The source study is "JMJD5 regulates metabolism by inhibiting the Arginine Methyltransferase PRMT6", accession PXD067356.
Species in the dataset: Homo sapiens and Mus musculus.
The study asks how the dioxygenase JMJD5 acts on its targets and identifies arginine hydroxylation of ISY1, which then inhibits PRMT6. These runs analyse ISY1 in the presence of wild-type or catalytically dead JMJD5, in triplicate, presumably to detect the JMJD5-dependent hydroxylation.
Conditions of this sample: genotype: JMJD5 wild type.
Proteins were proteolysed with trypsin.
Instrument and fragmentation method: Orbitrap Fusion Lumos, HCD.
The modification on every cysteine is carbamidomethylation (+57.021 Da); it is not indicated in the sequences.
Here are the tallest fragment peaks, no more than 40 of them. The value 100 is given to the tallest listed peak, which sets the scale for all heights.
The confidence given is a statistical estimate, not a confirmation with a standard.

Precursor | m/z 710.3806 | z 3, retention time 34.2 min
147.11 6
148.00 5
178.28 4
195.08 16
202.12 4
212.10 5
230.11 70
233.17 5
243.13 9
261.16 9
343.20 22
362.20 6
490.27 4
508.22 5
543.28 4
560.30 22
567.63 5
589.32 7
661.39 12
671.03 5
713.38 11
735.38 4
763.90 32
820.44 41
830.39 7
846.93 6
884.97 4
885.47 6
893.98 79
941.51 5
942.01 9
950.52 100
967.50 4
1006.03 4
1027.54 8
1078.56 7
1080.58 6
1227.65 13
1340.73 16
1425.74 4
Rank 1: TQLFLTNQRPEIQPTTNK (prob. 0.99)
Formula: C93H153N27O30; Monoisotopic mass: 2128.1277 Da; Matched intensity: 79%; Bond coverage: 10 of 17; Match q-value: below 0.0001; Protein: Zinc finger protein ZFPM2 (ZFPM2, Q8WW38); Order not shown by the fragments: T1-Q2, N7-R9, P10-Q13, P14-T15
Peak assignments:
147.11: y1
261.16: y2
362.20: y3
560.30: y5
1027.54: y9
1425.74: y12
713.38: y12²⁺
763.90: y13²⁺
820.44: y14²⁺
893.98: y15²⁺
950.52: y16²⁺
230.11: b2
343.20: b3
490.27: b4
543.28: y5-NH3
884.97: y15-H2O²⁺
885.47: y15-NH3²⁺
941.51: y16-H2O²⁺
942.01: y16-NH3²⁺
1006.03: y17-NH3²⁺
212.10: b2-H2O
202.12: a2
243.13: int(EI)